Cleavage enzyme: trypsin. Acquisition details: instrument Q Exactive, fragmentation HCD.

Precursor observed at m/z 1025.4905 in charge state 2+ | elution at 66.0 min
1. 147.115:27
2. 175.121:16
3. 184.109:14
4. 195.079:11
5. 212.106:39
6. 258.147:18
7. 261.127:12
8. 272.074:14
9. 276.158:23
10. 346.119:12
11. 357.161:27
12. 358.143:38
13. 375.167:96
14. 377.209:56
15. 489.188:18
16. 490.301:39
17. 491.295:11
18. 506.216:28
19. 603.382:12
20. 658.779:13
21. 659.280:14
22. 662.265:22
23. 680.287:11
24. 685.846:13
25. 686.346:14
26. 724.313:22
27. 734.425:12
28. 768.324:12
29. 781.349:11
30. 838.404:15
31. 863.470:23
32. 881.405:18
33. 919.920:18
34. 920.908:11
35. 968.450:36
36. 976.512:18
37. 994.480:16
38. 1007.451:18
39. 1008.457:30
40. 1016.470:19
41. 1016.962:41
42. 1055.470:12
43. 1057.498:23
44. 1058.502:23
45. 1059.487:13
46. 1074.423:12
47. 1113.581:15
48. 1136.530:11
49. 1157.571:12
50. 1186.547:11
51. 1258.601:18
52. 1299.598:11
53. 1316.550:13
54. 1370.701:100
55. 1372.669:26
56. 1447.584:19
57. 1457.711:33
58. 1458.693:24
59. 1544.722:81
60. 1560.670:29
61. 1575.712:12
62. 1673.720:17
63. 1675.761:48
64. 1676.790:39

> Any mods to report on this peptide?
Yes, it bears carbamidomethylation on C8.

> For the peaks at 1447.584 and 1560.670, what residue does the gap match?
Spacing 113.086 -> leucine or isoleucine (L/I), residue mass 113.084.

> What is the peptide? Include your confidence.
NPYMSSPC(cam)HIEMILTEK
Match confidence: almost certain

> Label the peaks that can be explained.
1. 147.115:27 y1
2. 175.121:16 n/a
3. 184.109:14 a2
4. 195.079:11 b2-NH3
5. 212.106:39 b2
6. 258.147:18 y2-H2O
7. 261.127:12 internal PY
8. 272.074:14 n/a
9. 276.158:23 y2
10. 346.119:12 n/a
11. 357.161:27 b3-H2O
12. 358.143:38 b3-NH3
13. 375.167:96 b3
14. 377.209:56 y3
15. 489.188:18 b4-NH3
16. 490.301:39 y4
17. 491.295:11 n/a
18. 506.216:28 b4
19. 603.382:12 y5
20. 658.779:13 b11++
21. 659.280:14 b11++ M+1
22. 662.265:22 b6-H2O
23. 680.287:11 b6
24. 685.846:13 y11++
25. 686.346:14 y11++ M+1
26. 724.313:22 b12++
27. 734.425:12 y6
28. 768.324:12 internal PC(cam)HIEM
29. 781.349:11 n/a
30. 838.404:15 y14++
31. 863.470:23 y7
32. 881.405:18 n/a
33. 919.920:18 y15++
34. 920.908:11 n/a
35. 968.450:36 y16++
36. 976.512:18 n/a
37. 994.480:16 n/a
38. 1007.451:18 n/a
39. 1008.457:30 n/a
40. 1016.470:19 precursor-H2O++
41. 1016.962:41 precursor-NH3++
42. 1055.470:12 n/a
43. 1057.498:23 n/a
44. 1058.502:23 n/a
45. 1059.487:13 n/a
46. 1074.423:12 b9
47. 1113.581:15 y9
48. 1136.530:11 n/a
49. 1157.571:12 n/a
50. 1186.547:11 n/a
51. 1258.601:18 n/a
52. 1299.598:11 n/a
53. 1316.550:13 b11
54. 1370.701:100 y11
55. 1372.669:26 n/a
56. 1447.584:19 b12
57. 1457.711:33 y12
58. 1458.693:24 n/a
59. 1544.722:81 y13
60. 1560.670:29 b13
61. 1575.712:12 n/a
62. 1673.720:17 b14
63. 1675.761:48 y14
64. 1676.790:39 n/a

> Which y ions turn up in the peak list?
y1, y2, y3, y4, y5, y6, y7, y9, y11, y12, y13, y14, y15 and y16.